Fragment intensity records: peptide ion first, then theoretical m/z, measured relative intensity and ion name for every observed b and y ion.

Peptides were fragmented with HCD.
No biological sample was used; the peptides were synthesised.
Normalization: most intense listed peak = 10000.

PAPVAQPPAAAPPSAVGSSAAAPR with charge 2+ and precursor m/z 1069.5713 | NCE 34
169.097|984 = b2
175.119|231 = y1
266.150|1242 = b3
272.172|230 = y2
343.209|91 = y3
365.218|1288 = b4
436.255|1781 = b5
485.283|137 = y5
535.783|92 = y12++
564.314|2032 = b6
584.309|1445 = y13++
659.347|100 = y7
661.367|428 = b7
716.369|291 = y8
739.392|210 = y17++
787.918|4031 = y18++
815.437|196 = y9
886.474|205 = y10
900.494|308 = b10
971.531|282 = b11
973.506|107 = y11
1070.559|685 = y12
1167.612|5176 = y13
1238.649|1382 = y14
1309.686|669 = y15
1380.723|599 = y16
1477.776|2351 = y17
1479.795|217 = b17
1574.828|10000 = y18
1702.887|541 = y19
1773.924|562 = y20

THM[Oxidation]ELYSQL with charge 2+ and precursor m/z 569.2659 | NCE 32
132.102|2200 = y1
239.114|2600 = b2
258.100|200 = b4++
260.160|900 = y2
314.642|500 = b5++
347.193|500 = y3
386.149|1500 = b3
396.173|300 = b6++
439.689|700 = b7++
515.192|5298 = b4
628.276|10000 = b5
791.339|4500 = b6
878.371|1100 = b7
1006.430|500 = b8

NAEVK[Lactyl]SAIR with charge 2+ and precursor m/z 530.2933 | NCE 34
175.119|3235 = y1
186.087|10000 = b2
288.203|332 = y2
315.130|129 = b3
359.240|596 = y3
414.198|642 = b4
446.272|1628 = y4
646.388|9868 = y5
874.499|5488 = y7

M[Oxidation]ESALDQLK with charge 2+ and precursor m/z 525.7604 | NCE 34
147.113|3125 = y1
260.197|2111 = y2
277.085|3618 = b2
308.687|224 = y5++
364.117|1282 = b3
387.721|112 = y7++
388.255|2048 = y3
435.154|439 = b4
503.282|5327 = y4
548.238|242 = b5
616.366|4341 = y5
663.265|337 = b6
687.404|4407 = y6
774.436|10000 = y7
791.324|100 = b7
903.478|1846 = y8

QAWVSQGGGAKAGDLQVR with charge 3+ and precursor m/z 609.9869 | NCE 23
175.119|100 = y1
200.103|1000 = b2
386.182|600 = b3
485.251|200 = b4
515.330|300 = y4
536.299|300 = y11++
564.810|1600 = y12++
628.839|1400 = y13++
672.355|10000 = y14++
687.378|300 = y6
721.889|3601 = y15++
758.416|400 = y7
814.929|3701 = y16++
850.447|500 = y17++

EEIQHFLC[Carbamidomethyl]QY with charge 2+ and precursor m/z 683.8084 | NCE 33
182.081|9483 = y1
259.092|6755 = b2
310.140|2338 = y2
470.170|2208 = y3
619.287|8444 = y9++
637.294|8444 = b5
784.362|10000 = b6
867.382|1429 = y6
897.446|8705 = b7
1057.477|3508 = b8

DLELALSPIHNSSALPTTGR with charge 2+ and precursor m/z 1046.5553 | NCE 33
175.119|4763 = y1
229.118|4346 = b2
358.161|7915 = b3
471.245|3564 = b4
531.289|5977 = y5
542.282|4009 = b5
570.791|1996 = y11++
644.373|938 = y6
655.366|646 = b6
675.860|3174 = y13++
715.410|728 = y7
719.376|1614 = y14++
802.442|1147 = y8
867.979|965 = y17++
880.465|635 = b17++
889.474|3933 = y9
1003.517|4641 = y10
1140.576|3738 = y11
1253.660|900 = y12
1350.712|10000 = y13
1437.745|6621 = y14
1448.738|682 = b14
1550.828|2747 = y15
1561.822|834 = b15
1621.866|1801 = y16

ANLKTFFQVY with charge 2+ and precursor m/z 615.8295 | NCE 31
182.081|10000 = y1
186.087|4099 = b2
281.150|5200 = y2
299.171|1500 = b3
409.208|200 = y3
411.729|1300 = b7++
427.266|500 = b4
466.747|400 = y7++
475.758|1400 = b8++
525.293|400 = b9++
528.314|700 = b5
675.382|2400 = b6
822.451|3799 = b7
932.488|1300 = y7
950.509|5000 = b8
1045.572|300 = y8
1049.578|800 = b9

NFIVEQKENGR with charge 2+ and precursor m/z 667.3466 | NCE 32
175.119|700 = y1
232.140|500 = y2
262.119|8799 = b2
346.183|1500 = y3
375.203|6499 = b3
430.715|500 = y7++
474.271|600 = b4
475.226|1801 = y4
480.249|1801 = y8++
536.791|3101 = y9++
603.314|2600 = b5
610.325|1400 = y10++
731.379|3301 = y6
860.422|6802 = y7
959.490|10000 = y8
988.510|100 = b8
1072.575|4099 = y9

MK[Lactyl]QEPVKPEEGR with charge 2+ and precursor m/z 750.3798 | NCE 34
175.119|7686 = y1
232.140|4414 = y2
332.164|6816 = b2
361.183|1322 = y3
456.251|1979 = y8++
460.222|3914 = b3
587.278|10000 = y5
589.265|1447 = b4
715.373|2039 = y6
911.495|9922 = y8
913.481|5288 = b7
1040.537|6235 = y9
1168.596|2290 = y10

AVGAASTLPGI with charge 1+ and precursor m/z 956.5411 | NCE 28
228.134|500 = b3
286.176|10000 = y3
299.171|1899 = b4
370.208|2900 = b5
399.260|3701 = y4
457.241|1600 = b6
558.288|3401 = b7
587.340|300 = y6
658.377|900 = y7
671.372|6802 = b8
768.425|600 = b9
786.436|400 = y9
825.446|400 = b10

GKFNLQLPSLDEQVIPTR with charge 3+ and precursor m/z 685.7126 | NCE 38
175.119|2500 = y1
186.124|700 = b2
187.113|400 = y3++
276.167|400 = y2
333.192|300 = b3
373.219|10000 = y3
447.235|400 = b4
486.303|6802 = y4
560.319|1000 = b5
585.372|5698 = y5
627.838|200 = y11++
688.378|1000 = b6
713.430|3000 = y6
801.462|2100 = b7
842.473|2200 = y7
957.500|2600 = y8
985.547|400 = b9
1070.584|600 = y9
1098.631|200 = b10
1157.616|1100 = y10
1213.658|200 = b11
1254.669|900 = y11
1342.700|100 = b12